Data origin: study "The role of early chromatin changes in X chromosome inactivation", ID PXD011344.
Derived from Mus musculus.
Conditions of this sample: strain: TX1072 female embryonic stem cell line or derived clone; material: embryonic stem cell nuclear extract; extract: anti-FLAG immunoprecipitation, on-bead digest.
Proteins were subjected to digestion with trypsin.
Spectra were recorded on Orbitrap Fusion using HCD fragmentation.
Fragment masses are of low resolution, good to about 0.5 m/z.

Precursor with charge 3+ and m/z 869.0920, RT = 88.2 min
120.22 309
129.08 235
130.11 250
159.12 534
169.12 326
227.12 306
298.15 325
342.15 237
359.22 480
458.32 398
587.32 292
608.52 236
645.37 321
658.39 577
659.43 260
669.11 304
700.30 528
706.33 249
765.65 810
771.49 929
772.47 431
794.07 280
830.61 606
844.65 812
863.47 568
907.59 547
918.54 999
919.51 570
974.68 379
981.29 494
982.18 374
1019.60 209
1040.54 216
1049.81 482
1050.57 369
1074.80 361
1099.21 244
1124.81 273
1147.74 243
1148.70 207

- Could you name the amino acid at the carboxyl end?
  Arginine, written R.

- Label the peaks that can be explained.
  359.22 is y3, 458.32 is y4, 587.32 is y5, 658.39 is y6, 771.49 is y7, 918.54 is y8, 608.52 is y11 2+, 794.07 is y14 2+, 907.59 is y16 2+, 981.29 is y17 2+, 1049.81 is y18 2+, 700.30 is y18 3+, 1099.21 is y19 2+, 765.65 is y20 3+, 645.37 is b6, 1019.60 is b9, 844.65 is b15 2+, 974.68 is b17 2+, 1074.80 is b19 2+, 342.15 is y3-NH3, 1040.54 is y18-H2O 2+, 1147.74 is y20 2+ or b10, 863.47 is parent-H2O 3+, 120.22 is imm(F), 659.43 is y6 isotope, 772.47 is y7 isotope, 919.51 is y8 isotope

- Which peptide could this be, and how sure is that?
  (-17.03)-QSLPVHFNIQQDCGHFLAEVPSR
Conf.: 0.99
Lower-ranked matches: none

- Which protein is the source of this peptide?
  Inactive tyrosine-protein kinase PEAK1 (Peak1, Q69Z38), residues 1368 to 1390.

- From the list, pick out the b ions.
  b6, b9, b15, b17 and b19.

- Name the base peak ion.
  The ion y8 gives the peak at m/z 918.54; it corresponds to the last 8 residues (FLAEVPSR), charge 1+.